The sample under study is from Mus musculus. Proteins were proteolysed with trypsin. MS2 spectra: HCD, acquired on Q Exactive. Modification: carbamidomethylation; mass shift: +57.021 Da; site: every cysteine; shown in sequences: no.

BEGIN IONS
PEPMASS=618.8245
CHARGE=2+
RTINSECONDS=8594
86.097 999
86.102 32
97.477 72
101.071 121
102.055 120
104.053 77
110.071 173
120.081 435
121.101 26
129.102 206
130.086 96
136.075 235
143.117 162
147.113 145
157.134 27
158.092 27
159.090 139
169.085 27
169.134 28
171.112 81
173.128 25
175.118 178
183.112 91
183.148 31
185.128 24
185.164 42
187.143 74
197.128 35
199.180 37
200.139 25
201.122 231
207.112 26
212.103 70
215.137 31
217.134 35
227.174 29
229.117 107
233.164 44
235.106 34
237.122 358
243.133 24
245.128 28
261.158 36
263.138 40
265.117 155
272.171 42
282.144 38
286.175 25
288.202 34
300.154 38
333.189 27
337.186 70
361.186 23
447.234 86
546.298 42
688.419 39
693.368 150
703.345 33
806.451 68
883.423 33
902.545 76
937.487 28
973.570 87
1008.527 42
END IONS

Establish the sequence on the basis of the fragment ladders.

The precursor at m/z 618.8245, charge 2+, has a neutral mass of 1235.634 Da.

Series: y; read from: C-terminus; start: water plus a proton (19.018):
y1 147.113: +128.095 = K
y2 333.189: +186.076 = W
y3 447.234: +114.045 = N
y4 546.298: +99.064 = V
y5 693.368: +147.070 = F
y6 806.451: +113.083 = L/I
y7 937.487: +131.036 = M
y8 1008.527: +71.040 = A
The gap from the last y ion to the whole peptide (MH+) is 228.11, which corresponds to tentatively D + L/I, or E + V, order unknown

b ions: N-terminus first, starting mass one proton (1.007):
b2 229.117: +228.110 = tentatively D + L/I, or E + V, or M + P, order unknown
b3 300.154: +71.037 = A

That gives <228.110>AMLFVNWK; these steps do not settle the rest. L is written for L/I.

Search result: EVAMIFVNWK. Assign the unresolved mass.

The gap of 228.110 is EV, calculated 228.111.
Whole peptide: calculated 1235.637 Da, measured 1235.634.

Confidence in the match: confident, 99%
Assigned peaks: 86.10 is Imm-L/I | 120.08 is Imm-F | 201.12 is a2 | 129.10 is y1-18 | 143.12 is int(VA-28) | 693.37 is y5 | 147.11 is y1 | 159.09 is Imm-W | 102.06 is a1 | 229.12 is b2 | 130.09 is y1-17 | 447.23 is y3 | 171.11 is int(VA) | 104.05 is Imm-M | 806.45 is y6 | 233.16 is int(IF-28) | 1008.53 is y8 | 546.30 is y4 | 300.15 is b3 | 282.14 is b3-18 | 261.16 is int(IF) | 937.49 is y7 | 333.19 is y2 | 361.19 is int(FVN)